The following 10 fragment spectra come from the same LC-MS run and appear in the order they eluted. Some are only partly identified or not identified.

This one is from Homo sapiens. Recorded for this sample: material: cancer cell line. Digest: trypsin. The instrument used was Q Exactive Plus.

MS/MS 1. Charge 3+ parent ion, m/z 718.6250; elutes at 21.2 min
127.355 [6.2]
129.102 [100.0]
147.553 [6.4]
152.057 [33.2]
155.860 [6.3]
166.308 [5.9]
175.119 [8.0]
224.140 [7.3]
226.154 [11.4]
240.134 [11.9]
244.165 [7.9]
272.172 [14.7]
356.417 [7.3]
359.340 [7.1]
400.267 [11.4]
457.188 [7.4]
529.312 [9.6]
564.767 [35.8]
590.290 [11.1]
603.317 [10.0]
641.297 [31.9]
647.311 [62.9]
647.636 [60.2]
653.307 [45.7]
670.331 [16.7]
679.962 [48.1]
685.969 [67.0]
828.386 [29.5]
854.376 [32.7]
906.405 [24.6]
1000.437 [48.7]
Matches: {"KSSS(ph)ISEEKGDS(ph)DDEKPR": "25%", "KSSSIS(ph)EEKGDS(ph)DDEKPR": "20%", "KS(ph)SSISEEKGDS(ph)DDEKPR": "20%", "KSS(ph)SISEEKGDS(ph)DDEKPR": "20%"}
Too few site-determining ions to place the modification firmly.
Protein: Apoptotic chromatin condensation inducer in the nucleus (ACIN1, Q9UKV3)
Peak annotations for the first candidate:
127.355 [6.2] = ?
129.102 [100.0] = ?
147.553 [6.4] = ?
152.057 [33.2] = ?
155.860 [6.3] = ?
166.308 [5.9] = ?
175.119 [8.0] = y1+
224.140 [7.3] = ?
226.154 [11.4] = ?
240.134 [11.9] = ?
244.165 [7.9] = ?
272.172 [14.7] = y2+
356.417 [7.3] = ?
359.340 [7.1] = ?
400.267 [11.4] = y3+
457.188 [7.4] = ?
529.312 [9.6] = y4+
564.767 [35.8] = y10-H3PO4++
590.290 [11.1] = ?
603.317 [10.0] = ?
641.297 [31.9] = ?
647.311 [62.9] = ?
647.636 [60.2] = ?
653.307 [45.7] = ?
670.331 [16.7] = ?
679.962 [48.1] = ?
685.969 [67.0] = precursor-H3PO4+++
828.386 [29.5] = y7-H3PO4+
854.376 [32.7] = ?
906.405 [24.6] = ?
1000.437 [48.7] = y9-H3PO4+

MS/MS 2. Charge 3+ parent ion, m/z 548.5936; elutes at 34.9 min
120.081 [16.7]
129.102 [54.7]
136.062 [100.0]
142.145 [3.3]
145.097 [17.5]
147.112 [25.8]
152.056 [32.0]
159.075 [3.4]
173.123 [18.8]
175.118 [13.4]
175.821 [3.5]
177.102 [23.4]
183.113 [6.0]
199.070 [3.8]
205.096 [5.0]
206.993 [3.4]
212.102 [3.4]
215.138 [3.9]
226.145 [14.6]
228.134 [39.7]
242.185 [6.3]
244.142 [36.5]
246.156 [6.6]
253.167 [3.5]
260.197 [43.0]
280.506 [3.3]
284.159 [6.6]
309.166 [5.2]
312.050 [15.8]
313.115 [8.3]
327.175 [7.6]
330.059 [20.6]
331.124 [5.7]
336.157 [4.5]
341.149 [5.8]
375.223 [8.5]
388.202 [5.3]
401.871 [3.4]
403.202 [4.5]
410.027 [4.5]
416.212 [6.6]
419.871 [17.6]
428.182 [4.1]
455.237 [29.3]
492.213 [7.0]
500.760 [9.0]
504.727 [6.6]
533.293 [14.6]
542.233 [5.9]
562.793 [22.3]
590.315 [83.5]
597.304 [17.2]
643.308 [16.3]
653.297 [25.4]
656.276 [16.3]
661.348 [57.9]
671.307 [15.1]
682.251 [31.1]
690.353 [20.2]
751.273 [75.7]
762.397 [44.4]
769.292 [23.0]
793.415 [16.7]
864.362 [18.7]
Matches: {"RST(ph)QESLTAGGTDLK": "60%", "RS(ph)TQESLTAGGTDLK": "40%"}
Too few site-determining ions to place the modification firmly.
Protein: Leucine-rich repeat-containing protein 41 (LRRC41, Q15345)
Peak annotations for the first candidate:
120.081 [16.7] = ?
129.102 [54.7] = y1-H2O+
136.062 [100.0] = ?
142.145 [3.3] = ?
145.097 [17.5] = ?
147.112 [25.8] = y1+
152.056 [32.0] = ?
159.075 [3.4] = GT internal
173.123 [18.8] = ?
175.118 [13.4] = ?
175.821 [3.5] = ?
177.102 [23.4] = ?
183.113 [6.0] = ?
199.070 [3.8] = ?
205.096 [5.0] = ?
206.993 [3.4] = ?
212.102 [3.4] = ?
215.138 [3.9] = LT internal
226.145 [14.6] = ?
228.134 [39.7] = ?
242.185 [6.3] = y2-H2O+
244.142 [36.5] = b2+
246.156 [6.6] = ?
253.167 [3.5] = ?
260.197 [43.0] = y2+
280.506 [3.3] = ?
284.159 [6.6] = ?
309.166 [5.2] = ?
312.050 [15.8] = ?
313.115 [8.3] = ?
327.175 [7.6] = b3-H3PO4+
330.059 [20.6] = ?
331.124 [5.7] = GGTD internal
336.157 [4.5] = b6-H3PO4++
341.149 [5.8] = ?
375.223 [8.5] = y3+
388.202 [5.3] = ?
401.871 [3.4] = ?
403.202 [4.5] = ?
410.027 [4.5] = ?
416.212 [6.6] = ?
419.871 [17.6] = ?
428.182 [4.1] = ?
455.237 [29.3] = b4-H3PO4+
492.213 [7.0] = b8++
500.760 [9.0] = ?
504.727 [6.6] = ?
533.293 [14.6] = y5+
542.233 [5.9] = ?
562.793 [22.3] = ?
590.315 [83.5] = y6+
597.304 [17.2] = ?
643.308 [16.3] = ?
653.297 [25.4] = ?
656.276 [16.3] = ?
661.348 [57.9] = y7+
671.307 [15.1] = b6-H3PO4+
682.251 [31.1] = b5+
690.353 [20.2] = ?
751.273 [75.7] = b6-H2O+
762.397 [44.4] = y8+
769.292 [23.0] = b6+
793.415 [16.7] = ?
864.362 [18.7] = b7-H2O+

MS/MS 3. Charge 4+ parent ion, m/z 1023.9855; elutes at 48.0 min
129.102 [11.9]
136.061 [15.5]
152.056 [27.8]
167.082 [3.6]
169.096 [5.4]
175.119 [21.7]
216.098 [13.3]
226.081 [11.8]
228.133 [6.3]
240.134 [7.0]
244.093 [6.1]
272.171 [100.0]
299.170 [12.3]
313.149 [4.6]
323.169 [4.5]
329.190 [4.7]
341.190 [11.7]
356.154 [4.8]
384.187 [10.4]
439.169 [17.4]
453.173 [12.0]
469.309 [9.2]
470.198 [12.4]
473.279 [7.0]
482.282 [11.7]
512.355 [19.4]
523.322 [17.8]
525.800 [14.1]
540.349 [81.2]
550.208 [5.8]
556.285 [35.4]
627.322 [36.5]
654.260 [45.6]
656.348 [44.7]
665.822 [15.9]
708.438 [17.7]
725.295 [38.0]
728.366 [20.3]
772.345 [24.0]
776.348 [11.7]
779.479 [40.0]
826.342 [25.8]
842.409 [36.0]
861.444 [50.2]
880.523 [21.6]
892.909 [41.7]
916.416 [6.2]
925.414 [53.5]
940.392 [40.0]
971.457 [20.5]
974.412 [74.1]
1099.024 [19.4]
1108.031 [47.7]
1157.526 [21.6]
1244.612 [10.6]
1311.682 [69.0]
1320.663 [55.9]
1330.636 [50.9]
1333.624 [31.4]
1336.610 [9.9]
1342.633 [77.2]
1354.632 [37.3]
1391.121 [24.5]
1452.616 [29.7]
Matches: {"KLNLAPAATTSNEPSGNNPPTHLSLDPTNAENTASQS(ph)PR": "90%"}
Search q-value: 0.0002 | Protein: Death domain-associated protein 6 (DAXX, Q9UER7)
Peak annotations:
129.102 [11.9] = ?
136.061 [15.5] = ?
152.056 [27.8] = ?
167.082 [3.6] = ?
169.096 [5.4] = AP internal
175.119 [21.7] = y1+
216.098 [13.3] = TN internal
226.081 [11.8] = NE-H2O internal
228.133 [6.3] = LN internal
240.134 [7.0] = APA internal
244.093 [6.1] = NE internal
272.171 [100.0] = y2+
299.170 [12.3] = NLA internal
313.149 [4.6] = PTN internal
323.169 [4.5] = ?
329.190 [4.7] = ?
341.190 [11.7] = y3-H3PO4+
356.154 [4.8] = PSGN internal
384.187 [10.4] = PTNA internal
439.169 [17.4] = y3+
453.173 [12.0] = ?
469.309 [9.2] = b4+
470.198 [12.4] = PSGNN internal
473.279 [7.0] = ?
482.282 [11.7] = b10-H2O++
512.355 [19.4] = a5+
523.322 [17.8] = b5-NH3+
525.800 [14.1] = b11-H2O++
540.349 [81.2] = b5+
550.208 [5.8] = ?
556.285 [35.4] = y5-H3PO4+
627.322 [36.5] = y6-H3PO4+
654.260 [45.6] = y5+
656.348 [44.7] = b13++
665.822 [15.9] = ?
708.438 [17.7] = b7+
725.295 [38.0] = y6+
728.366 [20.3] = y7-H3PO4+
772.345 [24.0] = ?
776.348 [11.7] = ?
779.479 [40.0] = b8+
826.342 [25.8] = y7+
842.409 [36.0] = y8-H3PO4+
861.444 [50.2] = ?
880.523 [21.6] = b9+
892.909 [41.7] = ?
916.416 [6.2] = ?
925.414 [53.5] = ?
940.392 [40.0] = y8+
971.457 [20.5] = y9-H3PO4+
974.412 [74.1] = ?
1099.024 [19.4] = ?
1108.031 [47.7] = y21-H3PO4++
1157.526 [21.6] = ?
1244.612 [10.6] = ?
1311.682 [69.0] = b13+
1320.663 [55.9] = ?
1330.636 [50.9] = ?
1333.624 [31.4] = ?
1336.610 [9.9] = ?
1342.633 [77.2] = y26-H3PO4++
1354.632 [37.3] = y13-H3PO4+
1391.121 [24.5] = ?
1452.616 [29.7] = y13+

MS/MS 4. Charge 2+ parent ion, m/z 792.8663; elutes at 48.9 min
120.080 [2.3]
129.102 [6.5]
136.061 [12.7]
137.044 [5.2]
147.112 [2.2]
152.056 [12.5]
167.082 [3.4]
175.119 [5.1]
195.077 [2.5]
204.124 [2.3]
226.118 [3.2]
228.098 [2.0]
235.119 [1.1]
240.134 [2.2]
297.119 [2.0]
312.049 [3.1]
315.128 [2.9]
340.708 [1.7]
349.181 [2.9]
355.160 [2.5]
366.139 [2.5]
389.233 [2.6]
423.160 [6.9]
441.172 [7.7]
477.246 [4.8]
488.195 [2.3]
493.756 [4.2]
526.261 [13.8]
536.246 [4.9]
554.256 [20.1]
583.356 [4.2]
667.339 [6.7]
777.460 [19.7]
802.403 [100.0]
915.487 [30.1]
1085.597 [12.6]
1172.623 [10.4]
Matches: {"S(ph)SGTSGLLPVEQSSR": "45%", "SS(ph)GTSGLLPVEQSSR": "35%", "SSGT(ph)SGLLPVEQSSR": "15%"}
Too few site-determining ions to place the modification firmly.
Protein: cGMP-inhibited 3',5'-cyclic phosphodiesterase 3B (PDE3B, Q13370)
Peak annotations for the first candidate:
120.080 [2.3] = ?
129.102 [6.5] = ?
136.061 [12.7] = ?
137.044 [5.2] = ?
147.112 [2.2] = ?
152.056 [12.5] = ?
167.082 [3.4] = ?
175.119 [5.1] = y1+
195.077 [2.5] = ?
204.124 [2.3] = ?
226.118 [3.2] = ?
228.098 [2.0] = ?
235.119 [1.1] = ?
240.134 [2.2] = ?
297.119 [2.0] = ?
312.049 [3.1] = ?
315.128 [2.9] = b4-H3PO4+
340.708 [1.7] = ?
349.181 [2.9] = y3+
355.160 [2.5] = ?
366.139 [2.5] = ?
389.233 [2.6] = ?
423.160 [6.9] = ?
441.172 [7.7] = ?
477.246 [4.8] = y4+
488.195 [2.3] = ?
493.756 [4.2] = ?
526.261 [13.8] = ?
536.246 [4.9] = ?
554.256 [20.1] = ?
583.356 [4.2] = ?
667.339 [6.7] = ?
777.460 [19.7] = ?
802.403 [100.0] = y7+
915.487 [30.1] = y8+
1085.597 [12.6] = y10+
1172.623 [10.4] = y11+

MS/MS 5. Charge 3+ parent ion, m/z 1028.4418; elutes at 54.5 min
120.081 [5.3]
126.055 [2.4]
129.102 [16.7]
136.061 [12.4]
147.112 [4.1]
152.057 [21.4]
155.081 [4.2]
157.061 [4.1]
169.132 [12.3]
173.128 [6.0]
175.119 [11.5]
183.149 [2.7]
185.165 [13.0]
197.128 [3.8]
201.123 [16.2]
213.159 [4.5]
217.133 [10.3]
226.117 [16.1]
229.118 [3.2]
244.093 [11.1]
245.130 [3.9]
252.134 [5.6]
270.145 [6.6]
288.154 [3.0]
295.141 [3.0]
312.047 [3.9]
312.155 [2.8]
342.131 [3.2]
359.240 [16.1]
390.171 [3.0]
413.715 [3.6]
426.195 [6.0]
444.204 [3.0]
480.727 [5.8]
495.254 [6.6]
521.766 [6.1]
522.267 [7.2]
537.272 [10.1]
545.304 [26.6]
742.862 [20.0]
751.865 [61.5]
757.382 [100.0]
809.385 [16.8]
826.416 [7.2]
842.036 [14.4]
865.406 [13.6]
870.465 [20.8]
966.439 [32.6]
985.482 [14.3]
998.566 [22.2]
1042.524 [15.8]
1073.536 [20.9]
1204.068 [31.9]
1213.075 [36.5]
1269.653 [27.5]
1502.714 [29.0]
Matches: {"LSSSS(ph)PGATVSPSSS(ph)DAEYDKLPDADLAR": "10%", "LSSSSPGATVS(ph)PSSS(ph)DAEYDKLPDADLAR": "10%", "LSSSS(ph)PGATVSPS(ph)SSDAEYDKLPDADLAR": "10%", "LSSSS(ph)PGATVSPSS(ph)SDAEYDKLPDADLAR": "10%"}
Too few site-determining ions to place the modification firmly.
Peak annotations for the first candidate:
120.081 [5.3] = ?
126.055 [2.4] = ?
129.102 [16.7] = ?
136.061 [12.4] = ?
147.112 [4.1] = ?
152.057 [21.4] = ?
155.081 [4.2] = ?
157.061 [4.1] = ?
169.132 [12.3] = ?
173.128 [6.0] = a2+
175.119 [11.5] = y1+
183.149 [2.7] = ?
185.165 [13.0] = ?
197.128 [3.8] = ?
201.123 [16.2] = b2+
213.159 [4.5] = ?
217.133 [10.3] = ?
226.117 [16.1] = PGA internal
229.118 [3.2] = ?
244.093 [11.1] = ?
245.130 [3.9] = ?
252.134 [5.6] = ?
270.145 [6.6] = b3-H2O+
288.154 [3.0] = b3+
295.141 [3.0] = ?
312.047 [3.9] = ?
312.155 [2.8] = ?
342.131 [3.2] = ?
359.240 [16.1] = y3+
390.171 [3.0] = ?
413.715 [3.6] = ?
426.195 [6.0] = ?
444.204 [3.0] = b5-H3PO4+
480.727 [5.8] = ?
495.254 [6.6] = ?
521.766 [6.1] = ?
522.267 [7.2] = ?
537.272 [10.1] = ?
545.304 [26.6] = y5+
742.862 [20.0] = ?
751.865 [61.5] = ?
757.382 [100.0] = y7+
809.385 [16.8] = ?
826.416 [7.2] = ?
842.036 [14.4] = ?
865.406 [13.6] = ?
870.465 [20.8] = y8+
966.439 [32.6] = ?
985.482 [14.3] = ?
998.566 [22.2] = y9+
1042.524 [15.8] = ?
1073.536 [20.9] = ?
1204.068 [31.9] = ?
1213.075 [36.5] = ?
1269.653 [27.5] = ?
1502.714 [29.0] = ?

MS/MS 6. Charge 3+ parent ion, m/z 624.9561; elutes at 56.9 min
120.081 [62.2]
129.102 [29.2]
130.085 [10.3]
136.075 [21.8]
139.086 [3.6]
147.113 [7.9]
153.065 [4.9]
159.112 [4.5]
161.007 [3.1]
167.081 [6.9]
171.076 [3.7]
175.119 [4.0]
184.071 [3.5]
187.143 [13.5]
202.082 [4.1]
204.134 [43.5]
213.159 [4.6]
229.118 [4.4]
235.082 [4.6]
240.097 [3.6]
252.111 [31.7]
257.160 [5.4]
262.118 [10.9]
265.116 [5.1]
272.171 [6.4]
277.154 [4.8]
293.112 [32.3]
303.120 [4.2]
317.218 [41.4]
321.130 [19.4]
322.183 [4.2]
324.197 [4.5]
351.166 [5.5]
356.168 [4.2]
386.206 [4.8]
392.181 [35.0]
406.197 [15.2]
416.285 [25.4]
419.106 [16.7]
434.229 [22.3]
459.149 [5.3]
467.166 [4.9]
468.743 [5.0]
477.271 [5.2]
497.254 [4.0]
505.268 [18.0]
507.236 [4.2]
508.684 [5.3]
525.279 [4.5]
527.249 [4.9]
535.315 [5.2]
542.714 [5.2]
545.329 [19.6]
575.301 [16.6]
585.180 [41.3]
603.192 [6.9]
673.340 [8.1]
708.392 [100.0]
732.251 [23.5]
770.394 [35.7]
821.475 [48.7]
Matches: {"NHS(ph)PSFNSTIYEVIGK": "99%"}
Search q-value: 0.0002 | Protein: Natural killer cell receptor 2B4 (CD244, Q9BZW8)
Peak annotations:
120.081 [62.2] = F immonium
129.102 [29.2] = y1-H2O+
130.085 [10.3] = y1-NH3+
136.075 [21.8] = Y immonium
139.086 [3.6] = ?
147.113 [7.9] = y1+
153.065 [4.9] = ?
159.112 [4.5] = y3++
161.007 [3.1] = ?
167.081 [6.9] = ?
171.076 [3.7] = ?
175.119 [4.0] = ?
184.071 [3.5] = NS-H2O internal
187.143 [13.5] = ?
202.082 [4.1] = NS internal
204.134 [43.5] = y2+
213.159 [4.6] = VI internal
229.118 [4.4] = EV internal
235.082 [4.6] = b2-NH3+
240.097 [3.6] = ?
252.111 [31.7] = b2+
257.160 [5.4] = ?
262.118 [10.9] = FN internal
265.116 [5.1] = YE-CO internal
272.171 [6.4] = ?
277.154 [4.8] = IY internal
293.112 [32.3] = YE internal
303.120 [4.2] = ?
317.218 [41.4] = y3+
321.130 [19.4] = b3-H3PO4+
322.183 [4.2] = ?
324.197 [4.5] = ?
351.166 [5.5] = ?
356.168 [4.2] = ?
386.206 [4.8] = ?
392.181 [35.0] = YEV internal
406.197 [15.2] = IYE internal
416.285 [25.4] = y4+
419.106 [16.7] = b3+
434.229 [22.3] = ?
459.149 [5.3] = ?
467.166 [4.9] = b8-H2O++
468.743 [5.0] = ?
477.271 [5.2] = ?
497.254 [4.0] = ?
505.268 [18.0] = IYEV internal
507.236 [4.2] = ?
508.684 [5.3] = ?
525.279 [4.5] = ?
527.249 [4.9] = ?
535.315 [5.2] = ?
542.714 [5.2] = ?
545.329 [19.6] = y5+
575.301 [16.6] = ?
585.180 [41.3] = b5-H2O+
603.192 [6.9] = b5+
673.340 [8.1] = ?
708.392 [100.0] = y6+
732.251 [23.5] = b6-H2O+
770.394 [35.7] = ?
821.475 [48.7] = y7+

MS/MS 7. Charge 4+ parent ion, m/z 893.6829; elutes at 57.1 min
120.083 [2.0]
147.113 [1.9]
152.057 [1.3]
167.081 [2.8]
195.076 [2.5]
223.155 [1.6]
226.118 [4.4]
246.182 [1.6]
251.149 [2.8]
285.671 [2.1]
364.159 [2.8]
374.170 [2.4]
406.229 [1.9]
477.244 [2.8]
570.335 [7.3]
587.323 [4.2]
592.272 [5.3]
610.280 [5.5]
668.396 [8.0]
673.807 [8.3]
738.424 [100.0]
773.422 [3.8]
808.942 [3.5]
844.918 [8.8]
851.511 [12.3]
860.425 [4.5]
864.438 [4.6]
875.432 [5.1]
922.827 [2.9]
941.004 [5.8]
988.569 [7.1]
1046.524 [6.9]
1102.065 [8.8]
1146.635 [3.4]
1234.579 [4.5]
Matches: {"SS(ph)PQLDPLRKS(ph)PTMEQAVQTASAHLPAPAAVGR": "55%", "S(ph)SPQLDPLRKS(ph)PTMEQAVQTASAHLPAPAAVGR": "30%"}
Too few site-determining ions to place the modification firmly.
Protein: Protein LSM14 homolog A (LSM14A, Q8ND56)
Peak annotations for the first candidate:
120.083 [2.0] = ?
147.113 [1.9] = ?
152.057 [1.3] = ?
167.081 [2.8] = ?
195.076 [2.5] = ?
223.155 [1.6] = HL-CO internal
226.118 [4.4] = PQ internal
246.182 [1.6] = ?
251.149 [2.8] = HL internal
285.671 [2.1] = y6++
364.159 [2.8] = ?
374.170 [2.4] = ?
406.229 [1.9] = ?
477.244 [2.8] = ?
570.335 [7.3] = y6+
587.323 [4.2] = ?
592.272 [5.3] = ?
610.280 [5.5] = b6-H3PO4+
668.396 [8.0] = ?
673.807 [8.3] = ?
738.424 [100.0] = y8+
773.422 [3.8] = y16++
808.942 [3.5] = y17++
844.918 [8.8] = ?
851.511 [12.3] = y9+
860.425 [4.5] = ?
864.438 [4.6] = ?
875.432 [5.1] = ?
922.827 [2.9] = ?
941.004 [5.8] = ?
988.569 [7.1] = y10+
1046.524 [6.9] = ?
1102.065 [8.8] = y22++
1146.635 [3.4] = y12+
1234.579 [4.5] = ?

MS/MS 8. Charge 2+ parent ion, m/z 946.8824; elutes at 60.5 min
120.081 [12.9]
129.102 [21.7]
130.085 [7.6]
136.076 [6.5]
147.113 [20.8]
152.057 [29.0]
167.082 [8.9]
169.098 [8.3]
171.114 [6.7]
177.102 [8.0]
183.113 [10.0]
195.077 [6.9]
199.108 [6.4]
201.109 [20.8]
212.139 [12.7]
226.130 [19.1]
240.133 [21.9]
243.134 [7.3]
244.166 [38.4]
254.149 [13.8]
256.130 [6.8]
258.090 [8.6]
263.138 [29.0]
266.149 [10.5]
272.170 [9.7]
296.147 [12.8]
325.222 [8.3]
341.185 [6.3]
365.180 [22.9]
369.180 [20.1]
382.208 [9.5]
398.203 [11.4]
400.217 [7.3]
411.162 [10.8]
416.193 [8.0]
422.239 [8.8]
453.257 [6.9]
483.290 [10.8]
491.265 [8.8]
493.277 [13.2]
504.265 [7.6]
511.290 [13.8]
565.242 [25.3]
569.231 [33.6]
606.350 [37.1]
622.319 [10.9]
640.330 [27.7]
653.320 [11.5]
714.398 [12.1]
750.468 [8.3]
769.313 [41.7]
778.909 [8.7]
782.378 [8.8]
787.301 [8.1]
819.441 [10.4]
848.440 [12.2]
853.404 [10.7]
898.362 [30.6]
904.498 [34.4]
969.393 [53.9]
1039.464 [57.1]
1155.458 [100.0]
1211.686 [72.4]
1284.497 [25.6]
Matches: {"ASLGS(ph)LEGEAEAEASS(ph)PK": "75%", "AS(ph)LGSLEGEAEAEASS(ph)PK": "25%"}
Too few site-determining ions to place the modification firmly.
Protein: Neuroblast differentiation-associated protein AHNAK (AHNAK, Q09666)
Peak annotations for the first candidate:
120.081 [12.9] = ?
129.102 [21.7] = y1-H2O+
130.085 [7.6] = y1-NH3+
136.076 [6.5] = ?
147.113 [20.8] = y1+
152.057 [29.0] = ?
167.082 [8.9] = ?
169.098 [8.3] = ?
171.114 [6.7] = ?
177.102 [8.0] = ?
183.113 [10.0] = ?
195.077 [6.9] = ?
199.108 [6.4] = ?
201.109 [20.8] = ?
212.139 [12.7] = ?
226.130 [19.1] = ?
240.133 [21.9] = ?
243.134 [7.3] = ?
244.166 [38.4] = y2+
254.149 [13.8] = b3-H2O+
256.130 [6.8] = ?
258.090 [8.6] = ?
263.138 [29.0] = ?
266.149 [10.5] = ?
272.170 [9.7] = ?
296.147 [12.8] = ?
325.222 [8.3] = ?
341.185 [6.3] = ?
365.180 [22.9] = ?
369.180 [20.1] = ?
382.208 [9.5] = ?
398.203 [11.4] = b5-H3PO4+
400.217 [7.3] = y4-H3PO4+
411.162 [10.8] = y3+
416.193 [8.0] = ?
422.239 [8.8] = ?
453.257 [6.9] = ?
483.290 [10.8] = ?
491.265 [8.8] = ?
493.277 [13.2] = ?
504.265 [7.6] = ?
511.290 [13.8] = b6-H3PO4+
565.242 [25.3] = ?
569.231 [33.6] = y5+
606.350 [37.1] = ?
622.319 [10.9] = ?
640.330 [27.7] = b7-H3PO4+
653.320 [11.5] = ?
714.398 [12.1] = ?
750.468 [8.3] = ?
769.313 [41.7] = y7+
778.909 [8.7] = ?
782.378 [8.8] = ?
787.301 [8.1] = ?
819.441 [10.4] = ?
848.440 [12.2] = ?
853.404 [10.7] = ?
898.362 [30.6] = y8+
904.498 [34.4] = ?
969.393 [53.9] = y9+
1039.464 [57.1] = ?
1155.458 [100.0] = y11+
1211.686 [72.4] = ?
1284.497 [25.6] = y12+

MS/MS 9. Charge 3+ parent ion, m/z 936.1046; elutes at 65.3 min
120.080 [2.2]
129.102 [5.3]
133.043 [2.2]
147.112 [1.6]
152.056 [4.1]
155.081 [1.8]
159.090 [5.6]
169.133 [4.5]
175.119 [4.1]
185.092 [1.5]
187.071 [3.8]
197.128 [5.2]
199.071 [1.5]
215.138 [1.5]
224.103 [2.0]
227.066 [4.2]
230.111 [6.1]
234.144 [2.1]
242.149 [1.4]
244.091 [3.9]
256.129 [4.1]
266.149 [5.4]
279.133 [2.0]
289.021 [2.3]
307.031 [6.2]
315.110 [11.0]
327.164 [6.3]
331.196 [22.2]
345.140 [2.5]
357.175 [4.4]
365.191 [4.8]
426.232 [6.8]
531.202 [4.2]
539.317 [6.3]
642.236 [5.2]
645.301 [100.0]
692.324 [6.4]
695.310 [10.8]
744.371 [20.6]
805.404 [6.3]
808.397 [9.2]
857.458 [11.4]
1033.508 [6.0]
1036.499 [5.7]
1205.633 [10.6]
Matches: {"ADTQDEWTPGTAVLTS(ph)PVLVPGC(cam)PSK": "70%", "ADTQDEWTPGTAVLT(ph)SPVLVPGC(cam)PSK": "15%", "ADTQDEWT(ph)PGTAVLTSPVLVPGC(cam)PSK": "5%"}
Too few site-determining ions to place the modification firmly.
Protein: Methyl-CpG-binding domain protein 1 (MBD1, Q9UIS9)
Peak annotations for the first candidate:
120.080 [2.2] = ?
129.102 [5.3] = y1-H2O+
133.043 [2.2] = C(cam) immonium
147.112 [1.6] = y1+
152.056 [4.1] = ?
155.081 [1.8] = PG internal
159.090 [5.6] = W immonium
169.133 [4.5] = PV-CO internal
175.119 [4.1] = ?
185.092 [1.5] = PS internal
187.071 [3.8] = b2+
197.128 [5.2] = PV internal
199.071 [1.5] = ?
215.138 [1.5] = LT internal
224.103 [2.0] = ?
227.066 [4.2] = ?
230.111 [6.1] = TQ internal
234.144 [2.1] = y2+
242.149 [1.4] = ?
244.091 [3.9] = QD internal
256.129 [4.1] = TPG internal
266.149 [5.4] = ?
279.133 [2.0] = ?
289.021 [2.3] = ?
307.031 [6.2] = ?
315.110 [11.0] = PGC(cam) internal
327.164 [6.3] = PGTA internal
331.196 [22.2] = y3+
345.140 [2.5] = DTQ internal
357.175 [4.4] = TPGT internal
365.191 [4.8] = ?
426.232 [6.8] = PGTAV internal
531.202 [4.2] = b5+
539.317 [6.3] = PGTAVL internal
642.236 [5.2] = b6-H2O+
645.301 [100.0] = y6+
692.324 [6.4] = ?
695.310 [10.8] = ?
744.371 [20.6] = y7+
805.404 [6.3] = ?
808.397 [9.2] = ?
857.458 [11.4] = y8+
1033.508 [6.0] = ?
1036.499 [5.7] = ?
1205.633 [10.6] = ?

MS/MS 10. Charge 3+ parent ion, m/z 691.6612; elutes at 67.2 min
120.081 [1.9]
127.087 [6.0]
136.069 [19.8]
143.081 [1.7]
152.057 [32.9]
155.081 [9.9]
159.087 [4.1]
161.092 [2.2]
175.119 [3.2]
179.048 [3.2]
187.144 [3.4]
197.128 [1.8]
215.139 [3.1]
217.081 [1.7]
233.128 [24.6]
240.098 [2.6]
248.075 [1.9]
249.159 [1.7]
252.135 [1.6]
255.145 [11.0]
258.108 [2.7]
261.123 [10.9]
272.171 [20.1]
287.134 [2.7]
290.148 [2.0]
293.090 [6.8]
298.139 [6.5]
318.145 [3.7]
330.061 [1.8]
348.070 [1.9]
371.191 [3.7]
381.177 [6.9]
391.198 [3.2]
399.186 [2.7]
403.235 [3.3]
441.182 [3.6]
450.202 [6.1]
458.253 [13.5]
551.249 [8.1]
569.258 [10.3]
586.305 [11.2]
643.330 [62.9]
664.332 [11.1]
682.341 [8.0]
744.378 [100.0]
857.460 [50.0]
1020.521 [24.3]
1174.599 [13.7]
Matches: {"TS(ph)SLDTITGPYLTGQWPR": "25%", "TSS(ph)LDTITGPYLTGQWPR": "20%", "TSSLDT(ph)ITGPYLTGQWPR": "20%", "TSSLDTIT(ph)GPYLTGQWPR": "15%"}
Too few site-determining ions to place the modification firmly.
Protein: Glucocorticoid-induced transcript 1 protein (GLCCI1, Q86VQ1)
Peak annotations for the first candidate:
120.081 [1.9] = ?
127.087 [6.0] = GP-CO internal
136.069 [19.8] = ?
143.081 [1.7] = ?
152.057 [32.9] = ?
155.081 [9.9] = GP internal
159.087 [4.1] = ?
161.092 [2.2] = ?
175.119 [3.2] = y1+
179.048 [3.2] = ?
187.144 [3.4] = TI-CO internal
197.128 [1.8] = TI-H2O internal
215.139 [3.1] = TI internal
217.081 [1.7] = DT internal
233.128 [24.6] = PY-CO internal
240.098 [2.6] = ?
248.075 [1.9] = ?
249.159 [1.7] = ?
252.135 [1.6] = ?
255.145 [11.0] = y2-NH3+
258.108 [2.7] = b3-H3PO4+
261.123 [10.9] = PY internal
272.171 [20.1] = y2+
287.134 [2.7] = TGQ internal
290.148 [2.0] = ?
293.090 [6.8] = ?
298.139 [6.5] = ?
318.145 [3.7] = GPY internal
330.061 [1.8] = ?
348.070 [1.9] = ?
371.191 [3.7] = b4-H3PO4+
381.177 [6.9] = ?
391.198 [3.2] = ?
399.186 [2.7] = ?
403.235 [3.3] = ?
441.182 [3.6] = ?
450.202 [6.1] = ?
458.253 [13.5] = y3+
551.249 [8.1] = ?
569.258 [10.3] = ?
586.305 [11.2] = y4+
643.330 [62.9] = y5+
664.332 [11.1] = ?
682.341 [8.0] = ?
744.378 [100.0] = y6+
857.460 [50.0] = y7+
1020.521 [24.3] = y8+
1174.599 [13.7] = y10+